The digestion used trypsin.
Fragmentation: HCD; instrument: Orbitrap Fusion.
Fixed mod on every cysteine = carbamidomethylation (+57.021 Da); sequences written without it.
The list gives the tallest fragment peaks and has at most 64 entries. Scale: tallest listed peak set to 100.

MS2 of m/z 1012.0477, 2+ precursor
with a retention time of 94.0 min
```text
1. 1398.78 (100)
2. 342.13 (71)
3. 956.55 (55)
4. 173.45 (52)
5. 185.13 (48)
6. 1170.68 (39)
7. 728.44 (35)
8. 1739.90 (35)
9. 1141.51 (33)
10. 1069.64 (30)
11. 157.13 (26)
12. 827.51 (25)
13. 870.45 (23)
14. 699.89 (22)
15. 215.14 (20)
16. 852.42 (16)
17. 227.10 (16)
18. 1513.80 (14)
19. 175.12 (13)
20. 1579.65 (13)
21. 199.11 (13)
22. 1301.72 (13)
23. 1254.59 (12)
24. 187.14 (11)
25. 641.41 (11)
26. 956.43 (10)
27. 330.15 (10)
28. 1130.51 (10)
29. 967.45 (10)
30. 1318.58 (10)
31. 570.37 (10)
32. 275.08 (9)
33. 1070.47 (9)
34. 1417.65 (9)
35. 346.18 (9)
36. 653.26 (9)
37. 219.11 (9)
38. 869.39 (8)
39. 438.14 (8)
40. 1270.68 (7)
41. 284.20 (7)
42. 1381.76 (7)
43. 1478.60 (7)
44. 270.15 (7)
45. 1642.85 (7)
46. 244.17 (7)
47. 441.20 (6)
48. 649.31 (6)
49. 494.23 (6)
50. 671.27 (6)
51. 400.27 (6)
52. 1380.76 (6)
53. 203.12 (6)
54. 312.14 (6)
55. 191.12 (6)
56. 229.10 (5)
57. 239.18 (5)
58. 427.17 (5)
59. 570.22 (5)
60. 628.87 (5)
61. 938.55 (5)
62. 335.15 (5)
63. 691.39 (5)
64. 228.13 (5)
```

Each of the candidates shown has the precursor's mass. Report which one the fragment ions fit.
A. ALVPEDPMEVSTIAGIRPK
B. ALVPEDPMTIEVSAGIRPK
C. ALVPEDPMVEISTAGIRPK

It's B: ALVPEDPMTIEVSAGIRPK. Ion matches (b and y): 14 for A, 18 for B and 14 for C.

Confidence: 0.99
Peak assignments:
- a2, 157.13
- b2, 185.13
- internal TI-CO, 187.14
- internal PE-CO, 199.11
- internal TI, 215.14
- internal PE, 227.10
- internal PM, 229.10
- y2, 244.17
- b3, 284.20
- internal PMT-H2O, 312.14
- internal PMT, 330.15
- internal PED, 342.13
- internal MTI, 346.18
- y3, 400.27
- internal VPED, 441.20
- internal PEDPM, 570.22
- y5, 570.37
- y6, 641.41
- internal PEDPMT, 671.27
- y13^2+, 699.89
- y7, 728.44
- y8, 827.51
- y16^2+, 870.45
- y9-H2O, 938.55
- y9, 956.55
- y10, 1069.64
- y11, 1170.68
- y12, 1301.72
- y13-H2O, 1380.76
- y13-NH3, 1381.76
- y13, 1398.78
- y14, 1513.80
- y15, 1642.85
- y16, 1739.90